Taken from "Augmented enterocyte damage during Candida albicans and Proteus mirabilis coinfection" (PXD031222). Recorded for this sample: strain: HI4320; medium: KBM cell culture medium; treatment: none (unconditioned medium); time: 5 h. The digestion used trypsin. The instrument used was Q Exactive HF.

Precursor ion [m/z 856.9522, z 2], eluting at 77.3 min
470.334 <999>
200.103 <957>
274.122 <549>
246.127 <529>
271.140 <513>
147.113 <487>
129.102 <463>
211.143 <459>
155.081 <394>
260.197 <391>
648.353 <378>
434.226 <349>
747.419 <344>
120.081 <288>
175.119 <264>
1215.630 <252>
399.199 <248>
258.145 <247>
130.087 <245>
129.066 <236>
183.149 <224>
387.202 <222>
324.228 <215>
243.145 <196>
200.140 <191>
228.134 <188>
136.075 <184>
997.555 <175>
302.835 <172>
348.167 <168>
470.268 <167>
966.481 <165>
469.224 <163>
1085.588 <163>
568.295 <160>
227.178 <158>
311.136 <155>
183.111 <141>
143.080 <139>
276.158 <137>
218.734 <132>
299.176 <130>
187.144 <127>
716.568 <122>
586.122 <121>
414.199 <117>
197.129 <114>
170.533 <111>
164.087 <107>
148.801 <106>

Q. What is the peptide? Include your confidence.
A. AGAAQVMSHIVTLSAEK, confident

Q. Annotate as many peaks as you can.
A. 200.103: b3; 271.140: b4; 147.113: y1; 129.102: y1-H2O; 648.353: y6; 434.226: y4; 747.419: y7; 1215.630: y11; 399.199: b5; 258.145: y2-H2O; 130.087: y1-NH3; 129.066: b2; 243.145: a4; 997.555: y9; 966.481: b10; 469.224: int(MSHI); 276.158: y2